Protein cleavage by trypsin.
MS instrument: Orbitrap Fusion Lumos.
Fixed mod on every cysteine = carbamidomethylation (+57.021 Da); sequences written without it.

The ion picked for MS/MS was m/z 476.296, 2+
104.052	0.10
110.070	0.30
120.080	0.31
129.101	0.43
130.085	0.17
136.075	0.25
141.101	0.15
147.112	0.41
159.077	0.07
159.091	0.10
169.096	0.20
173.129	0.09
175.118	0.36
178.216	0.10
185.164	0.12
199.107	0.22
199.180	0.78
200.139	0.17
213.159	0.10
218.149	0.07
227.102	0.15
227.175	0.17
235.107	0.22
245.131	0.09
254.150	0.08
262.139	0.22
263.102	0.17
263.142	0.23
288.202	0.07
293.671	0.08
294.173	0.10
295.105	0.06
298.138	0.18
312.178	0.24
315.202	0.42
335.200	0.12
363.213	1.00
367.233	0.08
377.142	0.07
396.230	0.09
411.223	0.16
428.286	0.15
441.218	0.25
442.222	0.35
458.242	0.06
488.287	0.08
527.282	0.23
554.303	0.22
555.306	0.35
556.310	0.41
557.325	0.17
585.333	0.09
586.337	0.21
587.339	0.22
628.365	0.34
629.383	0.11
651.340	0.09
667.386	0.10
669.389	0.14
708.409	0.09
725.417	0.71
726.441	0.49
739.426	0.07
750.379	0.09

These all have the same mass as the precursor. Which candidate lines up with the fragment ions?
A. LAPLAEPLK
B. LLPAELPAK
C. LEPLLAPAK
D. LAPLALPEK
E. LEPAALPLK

B = LLPAELPAK. The counts of b and y ions that match are 2 for A, 9 for B, 3 for C, 2 for D and 2 for E.

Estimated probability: 99%
Fragment matches:
- 147.112: y1
- 218.149: y2
- 315.202: y3
- 428.286: y4
- 557.325: y5
- 628.365: y6
- 725.417: y7
- 363.213: y7++
- 227.175: b2
- 129.101: y1-H2O
- 130.085: y1-NH3
- 200.139: y2-H2O
- 199.180: a2
- 298.138: internal PAE
- 411.223: internal LPAE